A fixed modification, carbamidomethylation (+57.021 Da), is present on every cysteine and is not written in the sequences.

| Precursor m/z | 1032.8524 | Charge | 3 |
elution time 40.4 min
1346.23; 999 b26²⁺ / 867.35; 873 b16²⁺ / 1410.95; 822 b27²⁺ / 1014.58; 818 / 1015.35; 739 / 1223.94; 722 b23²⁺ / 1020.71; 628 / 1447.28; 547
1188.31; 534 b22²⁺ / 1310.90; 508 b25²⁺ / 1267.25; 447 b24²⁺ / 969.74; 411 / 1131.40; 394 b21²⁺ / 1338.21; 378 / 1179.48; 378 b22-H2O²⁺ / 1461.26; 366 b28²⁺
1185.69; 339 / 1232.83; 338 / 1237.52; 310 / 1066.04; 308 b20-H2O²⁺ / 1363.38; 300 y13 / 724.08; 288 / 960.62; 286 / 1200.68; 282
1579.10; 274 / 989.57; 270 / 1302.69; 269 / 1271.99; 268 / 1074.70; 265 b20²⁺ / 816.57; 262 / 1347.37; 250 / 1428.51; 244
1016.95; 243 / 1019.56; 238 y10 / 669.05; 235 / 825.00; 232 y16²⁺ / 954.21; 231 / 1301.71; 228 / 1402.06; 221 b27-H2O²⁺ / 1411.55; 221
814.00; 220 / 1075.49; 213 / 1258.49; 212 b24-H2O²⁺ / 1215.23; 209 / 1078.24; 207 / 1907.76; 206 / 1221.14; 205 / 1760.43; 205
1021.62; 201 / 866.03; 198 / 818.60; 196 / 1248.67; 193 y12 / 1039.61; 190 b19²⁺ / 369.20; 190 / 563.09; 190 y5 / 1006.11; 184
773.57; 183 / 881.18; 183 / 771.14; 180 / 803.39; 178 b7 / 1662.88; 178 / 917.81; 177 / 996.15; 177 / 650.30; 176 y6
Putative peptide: M[Oxidation]IEEGVKGVEFIVANTDTQALNASSAETR, probability 0.99
Formula: C130H214N36O49S
Theoretical neutral mass: 3095.5081 Da
Precursor error: +8.8 ppm
Matched intensity: 42%
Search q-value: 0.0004
Taxon: Trichococcus patagoniensis
Measured neutral mass: 3095.535 Da

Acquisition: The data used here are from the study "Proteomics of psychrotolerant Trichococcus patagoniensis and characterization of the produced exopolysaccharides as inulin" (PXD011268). Origin (species): Trichococcus patagoniensis. Experimental condition: strain: DSM 18806T; material: cells; treatment: growth at 0 °C; extract: French press lysate, in-gel tryptic digest; fraction: gel slice c. Cleaved with trypsin. Acquired on LTQ Orbitrap with CID. MS2 resolution: low (0.5 m/z tolerance).